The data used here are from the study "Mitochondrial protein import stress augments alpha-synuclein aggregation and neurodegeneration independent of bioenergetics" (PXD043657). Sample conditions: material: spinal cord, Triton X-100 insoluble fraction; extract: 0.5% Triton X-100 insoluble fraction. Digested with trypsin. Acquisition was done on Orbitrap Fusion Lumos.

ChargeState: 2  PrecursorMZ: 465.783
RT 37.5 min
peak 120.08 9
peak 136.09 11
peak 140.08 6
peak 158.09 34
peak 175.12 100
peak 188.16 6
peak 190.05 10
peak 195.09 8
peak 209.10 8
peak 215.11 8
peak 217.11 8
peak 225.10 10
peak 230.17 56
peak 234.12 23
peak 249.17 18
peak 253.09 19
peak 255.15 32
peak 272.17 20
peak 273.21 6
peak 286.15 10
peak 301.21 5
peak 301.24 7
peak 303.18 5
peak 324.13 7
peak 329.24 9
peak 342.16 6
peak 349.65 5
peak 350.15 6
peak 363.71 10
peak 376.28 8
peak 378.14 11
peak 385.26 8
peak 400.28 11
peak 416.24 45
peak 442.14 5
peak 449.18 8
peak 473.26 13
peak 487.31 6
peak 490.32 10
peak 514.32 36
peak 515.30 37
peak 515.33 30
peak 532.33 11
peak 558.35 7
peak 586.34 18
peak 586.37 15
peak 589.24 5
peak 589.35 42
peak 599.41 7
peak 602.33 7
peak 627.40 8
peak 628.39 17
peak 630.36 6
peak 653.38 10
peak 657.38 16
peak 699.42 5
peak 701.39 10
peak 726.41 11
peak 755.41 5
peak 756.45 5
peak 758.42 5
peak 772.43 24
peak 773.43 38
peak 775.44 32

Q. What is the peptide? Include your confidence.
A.
* (tmt)-ADVIAGR: confident

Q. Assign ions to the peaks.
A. {"y1-17": 158.09, "y1": 175.12, "y2-17": 215.11, "whole tag": 230.17, "a1": 273.21, "y3-17": 286.15, "b1": 301.21, "y3": 303.18, "b2": 416.24, "a3": 487.31, "b3": 515.30, "y5": 515.33, "b4": 628.39, "y6": 630.36, "b5": 699.42, "b6": 756.45}

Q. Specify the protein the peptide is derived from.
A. Phytanoyl-CoA hydroxylase-interacting protein-like (Phyhipl, Q8BGT8), residues 172 to 178.

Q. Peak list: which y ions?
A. y1, y3, y5 and y6.

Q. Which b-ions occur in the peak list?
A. b1, b2, b3, b4, b5 and b6.